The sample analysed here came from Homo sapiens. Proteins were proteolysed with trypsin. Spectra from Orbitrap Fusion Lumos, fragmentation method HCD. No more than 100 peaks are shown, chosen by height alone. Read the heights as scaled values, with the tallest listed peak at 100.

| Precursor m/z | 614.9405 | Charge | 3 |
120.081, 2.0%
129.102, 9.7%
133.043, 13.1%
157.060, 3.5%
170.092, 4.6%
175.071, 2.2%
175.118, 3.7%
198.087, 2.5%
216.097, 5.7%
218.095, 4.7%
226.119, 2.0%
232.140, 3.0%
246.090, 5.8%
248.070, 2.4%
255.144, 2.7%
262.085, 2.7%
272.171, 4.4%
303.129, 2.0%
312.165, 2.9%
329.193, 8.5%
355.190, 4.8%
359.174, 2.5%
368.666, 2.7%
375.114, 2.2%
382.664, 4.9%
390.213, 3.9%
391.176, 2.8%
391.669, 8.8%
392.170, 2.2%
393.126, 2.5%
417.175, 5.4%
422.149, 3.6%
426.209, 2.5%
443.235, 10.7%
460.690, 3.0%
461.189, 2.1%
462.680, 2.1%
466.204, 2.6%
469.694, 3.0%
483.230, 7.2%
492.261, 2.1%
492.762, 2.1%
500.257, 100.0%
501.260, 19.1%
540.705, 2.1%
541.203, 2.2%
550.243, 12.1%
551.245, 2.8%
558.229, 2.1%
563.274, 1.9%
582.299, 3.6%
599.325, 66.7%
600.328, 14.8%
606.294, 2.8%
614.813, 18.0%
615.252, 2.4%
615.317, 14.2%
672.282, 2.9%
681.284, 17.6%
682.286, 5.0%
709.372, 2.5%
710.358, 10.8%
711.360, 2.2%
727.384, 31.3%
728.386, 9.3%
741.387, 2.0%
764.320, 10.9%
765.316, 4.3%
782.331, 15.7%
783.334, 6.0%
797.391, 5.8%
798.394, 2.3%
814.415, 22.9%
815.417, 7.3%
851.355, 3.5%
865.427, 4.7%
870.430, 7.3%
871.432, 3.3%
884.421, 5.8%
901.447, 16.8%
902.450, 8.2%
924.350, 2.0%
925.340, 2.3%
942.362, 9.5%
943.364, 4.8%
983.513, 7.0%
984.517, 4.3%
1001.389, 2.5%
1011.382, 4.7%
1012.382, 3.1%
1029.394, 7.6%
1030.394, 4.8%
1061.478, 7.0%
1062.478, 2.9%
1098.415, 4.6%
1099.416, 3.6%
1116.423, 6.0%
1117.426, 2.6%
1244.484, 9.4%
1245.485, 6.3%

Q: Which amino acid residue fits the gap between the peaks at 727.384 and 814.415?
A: Gap 87.031: serine (S), residue mass 87.032.

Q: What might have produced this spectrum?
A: KNFC[+57.0215]MTC[+57.0215]SSQVGNGPR, 99%

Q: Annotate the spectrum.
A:
120.08 → imm F
133.04 → imm C(cam)
157.06 → int. SS-H2O
175.07 → int. SS
175.12 → y1
198.09 → int. SQ-H2O
216.10 → int. SQ
226.12 → b2-NH3
248.07 → int. C[+57.0215]S
255.14 → y2-NH3
262.09 → int. TC[+57.0215]
272.17 → y2
303.13 → int. SSQ
312.17 → y3-NH3
329.19 → y3
375.11 → int. C[+57.0215]MT-H2O
382.66 → b6-H2O^2
390.21 → b3
391.67 → b6^2
392.17 → b6^2 iso1
393.13 → int. C[+57.0215]MT
422.15 → int. NFC[+57.0215]
426.21 → y4-NH3
443.24 → y4
462.68 → b7-H2O^2
483.23 → y5-NH3
500.26 → y5
501.26 → y5 iso1
550.24 → b4
551.25 → b4 iso1
582.30 → y6-NH3
599.33 → y6
600.33 → y6 iso1
672.28 → b11^2
681.28 → b5
682.29 → b5 iso1
710.36 → y7-NH3
711.36 → y7-NH3 iso1
727.38 → y7
728.39 → y7 iso1
764.32 → b6-H2O
782.33 → b6
783.33 → b6 iso1
797.39 → y8-NH3
798.39 → y8-NH3 iso1
814.42 → y8
815.42 → y8 iso1
884.42 → y9-NH3
901.45 → y9
902.45 → y9 iso1
924.35 → b7-H2O
925.34 → b7-NH3
942.36 → b7
943.36 → b7 iso1
1011.38 → b8-H2O
1012.38 → b8-H2O iso1
1029.39 → b8
1030.39 → b8 iso1
1061.48 → y10
1062.48 → y10 iso1
1098.42 → b9-H2O
1099.42 → b9-H2O iso1
1116.42 → b9
1117.43 → b9 iso1
1244.48 → b10
1245.49 → b10 iso1

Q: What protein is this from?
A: E3 ubiquitin-protein ligase rififylin (RFFL, Q8WZ73), residues 68 to 83.